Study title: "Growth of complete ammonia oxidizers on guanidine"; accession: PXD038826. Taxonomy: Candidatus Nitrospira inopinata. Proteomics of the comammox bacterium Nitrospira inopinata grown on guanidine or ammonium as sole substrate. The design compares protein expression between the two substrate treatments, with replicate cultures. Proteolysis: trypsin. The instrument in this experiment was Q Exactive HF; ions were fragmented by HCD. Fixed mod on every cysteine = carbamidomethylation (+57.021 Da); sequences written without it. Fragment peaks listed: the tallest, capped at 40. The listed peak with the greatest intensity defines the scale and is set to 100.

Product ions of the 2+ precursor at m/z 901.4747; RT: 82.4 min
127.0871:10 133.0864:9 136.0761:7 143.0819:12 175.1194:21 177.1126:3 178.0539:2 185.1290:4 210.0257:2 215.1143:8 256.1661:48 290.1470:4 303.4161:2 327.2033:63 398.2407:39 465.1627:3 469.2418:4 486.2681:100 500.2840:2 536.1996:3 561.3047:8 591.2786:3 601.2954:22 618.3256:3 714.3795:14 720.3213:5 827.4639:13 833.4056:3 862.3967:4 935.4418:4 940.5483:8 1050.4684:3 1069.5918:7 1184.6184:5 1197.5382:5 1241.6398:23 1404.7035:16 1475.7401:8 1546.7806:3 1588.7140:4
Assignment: (carb)-VLAAYGDELLLDPVDR
ID confidence: strong, 90%
Close rivals: n/a
PTMs: carbamylation on the N-terminus; Calculated monoisotopic mass: 1800.9258 Da; Error: +5.0 ppm; Bonds covered: 14 of 15; From protein: Ammonia monooxygenase, subunit B (amoB, A0A0S4KWM9); Residues: 219-234; Protein's organism: Candidatus Nitrospira; Observed mass: 1800.935 Da
Annotated peaks: {"486.2681": "y4", "327.2033": "b3", "256.1661": "b2", "398.2407": "b4", "1241.6398": "y11", "601.2954": "y5", "175.1194": "y1", "1404.7035": "y12", "714.3795": "y6", "827.4639": "y7", "143.0819": "b1", "1475.7401": "y13", "940.5483": "y8", "561.3047": "b5", "136.0761": "Imm-Y", "1069.5918": "y9", "1184.6184": "y10", "185.1290": "LA internal", "290.1470": "y2", "469.2418": "y4-17", "862.3967": "b8", "618.3256": "b6", "465.1627": "YGDE internal", "1546.7806": "y14"}